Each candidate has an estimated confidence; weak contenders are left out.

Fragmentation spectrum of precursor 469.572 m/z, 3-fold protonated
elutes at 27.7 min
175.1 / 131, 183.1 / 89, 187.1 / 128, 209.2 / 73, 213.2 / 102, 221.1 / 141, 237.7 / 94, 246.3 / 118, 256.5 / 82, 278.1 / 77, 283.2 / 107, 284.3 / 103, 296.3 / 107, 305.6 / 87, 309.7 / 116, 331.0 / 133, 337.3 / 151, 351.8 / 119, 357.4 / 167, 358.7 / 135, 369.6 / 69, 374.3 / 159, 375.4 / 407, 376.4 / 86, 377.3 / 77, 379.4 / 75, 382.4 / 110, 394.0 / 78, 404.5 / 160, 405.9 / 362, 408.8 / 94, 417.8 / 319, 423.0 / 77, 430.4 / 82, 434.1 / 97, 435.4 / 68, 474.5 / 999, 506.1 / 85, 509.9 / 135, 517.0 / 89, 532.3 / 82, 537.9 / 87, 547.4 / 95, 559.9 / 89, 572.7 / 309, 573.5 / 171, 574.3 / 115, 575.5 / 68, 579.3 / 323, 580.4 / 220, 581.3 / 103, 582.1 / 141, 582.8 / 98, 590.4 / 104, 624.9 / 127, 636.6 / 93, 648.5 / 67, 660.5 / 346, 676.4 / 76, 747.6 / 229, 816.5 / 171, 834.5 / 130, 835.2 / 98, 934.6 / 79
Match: ASHPADPASVVEAR, 99%
Formula: C59H95N19O21
Calculated monoisotopic mass: 1405.6950 Da
Matched intensity: 55%
Backbone bonds with an ion: 10 of 13
Neutral mass: 1405.694 Da
Residues whose order the peaks leave open: A1-S2, P4-D6
Explained peaks: 175.1 y1; 246.3 y2; 375.4 y3; 474.5 y4; 573.5 y5; 660.5 y6; 331.0 y6^2; 624.9 y12^2; 296.3 b3; 579.3 b6; 676.4 b7; 747.6 b8; 374.3 b8^2; 834.5 b9; 417.8 b9^2; 517.0 b11^2; 405.9 y8-H2O^2; 816.5 b9-H2O; 408.8 b9-H2O^2; 572.7 b12-H2O^2; 648.5 a7; 357.4 y3-H2O or y7-H2O^2; 376.4 y3 M+1

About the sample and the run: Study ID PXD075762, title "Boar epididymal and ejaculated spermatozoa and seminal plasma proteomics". organism=Sus scrofa domesticus. SDS protein extraction, SDS-PAGE (4-20%) cut into 20 bands, in-gel digestion, C18 zip-tip cleanup; nanoLC (PepMap C18 50 cm, 90 min gradient) on LTQ Orbitrap Velos, positive DDA top-20 CID. Experimental condition: strain: Pietrain; material: epididymal spermatozoa; health: mature fertile; fraction: gel band 15; extract: SDS extraction, SDS-PAGE in-gel tryptic digest. The enzyme used for digestion was trypsin. Precursors were fragmented using CID; instrument: LTQ Orbitrap Velos. Fragment tolerance: 0.5 m/z.